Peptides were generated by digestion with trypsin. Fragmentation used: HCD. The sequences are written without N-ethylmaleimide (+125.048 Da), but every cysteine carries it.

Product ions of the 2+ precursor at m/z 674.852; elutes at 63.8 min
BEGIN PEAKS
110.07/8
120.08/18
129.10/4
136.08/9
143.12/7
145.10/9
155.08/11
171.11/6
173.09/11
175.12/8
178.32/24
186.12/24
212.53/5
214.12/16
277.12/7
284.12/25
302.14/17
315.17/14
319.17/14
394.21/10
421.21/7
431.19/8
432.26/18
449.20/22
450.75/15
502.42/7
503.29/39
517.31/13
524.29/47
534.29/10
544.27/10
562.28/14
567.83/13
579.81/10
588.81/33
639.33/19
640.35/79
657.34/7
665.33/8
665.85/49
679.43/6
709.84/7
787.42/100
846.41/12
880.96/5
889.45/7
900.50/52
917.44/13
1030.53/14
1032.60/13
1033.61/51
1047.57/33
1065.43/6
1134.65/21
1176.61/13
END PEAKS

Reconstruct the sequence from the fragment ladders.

The precursor is at m/z 674.852, its charge is 2+, and its neutral mass is 1347.689 Da.

y ladder from the C-terminus, baseline water + proton = 19.018:
y1 175.12: +156.10 = R
y3 319.17: +144.05 = maybe G + S; order not shown
y4 432.26: +113.09 = L/I
y5 503.29: +71.03 = A
y6 640.35: +137.06 = H
y7 787.42: +147.07 = F
y8 900.50: +113.08 = L/I
y9 1047.57: +147.07 = F
y10 1176.61: +129.04 = E
Mass difference, last y ion to MH+: 172.09 = maybe A + T; order not shown

b ladder, starting at 1.007 for a proton, read from the N-terminus:
b2 173.09: +172.08 = maybe A + T; order not shown
b3 302.14: +129.05 = E
b4 449.20: +147.06 = F
b5 562.28: +113.08 = L/I
b7 846.41: +284.13 = maybe F + H; order not shown
b8 917.44: +71.03 = A
b9 1030.53: +113.09 = L/I
Gap from the last b ion to MH+ - H2O: 300.16 = a gap that this step does not resolve

From these steps alone: [172.08]EFLFHAL[144.05]R. I and L are not distinguished.

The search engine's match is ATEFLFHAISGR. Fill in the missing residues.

172.08 = AT (calculated 172.085)
144.05 = SG (calculated 144.053)
The peptide's calculated mass is 1347.694 Da.

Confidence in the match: 99%
Fragment matches: 175.12 -> y1 | 319.17 -> y3 | 432.26 -> y4 | 503.29 -> y5 | 640.35 -> y6 | 787.42 -> y7 | 394.21 -> y7^2 | 900.50 -> y8 | 450.75 -> y8^2 | 1047.57 -> y9 | 524.29 -> y9^2 | 1176.61 -> y10 | 588.81 -> y10^2 | 639.33 -> y11^2 | 173.09 -> b2 | 302.14 -> b3 | 449.20 -> b4 | 562.28 -> b5 | 846.41 -> b7 | 917.44 -> b8 | 1030.53 -> b9 | 579.81 -> y10-H2O^2 | 155.08 -> b2-H2O | 284.12 -> b3-H2O | 431.19 -> b4-H2O | 544.27 -> b5-H2O | 145.10 -> a2 | 421.21 -> a4 | 534.29 -> a5 | 889.45 -> a8 | 665.85 -> prec-H2O^2 | 277.12 -> int EF | 110.07 -> imm. H | 120.08 -> imm. F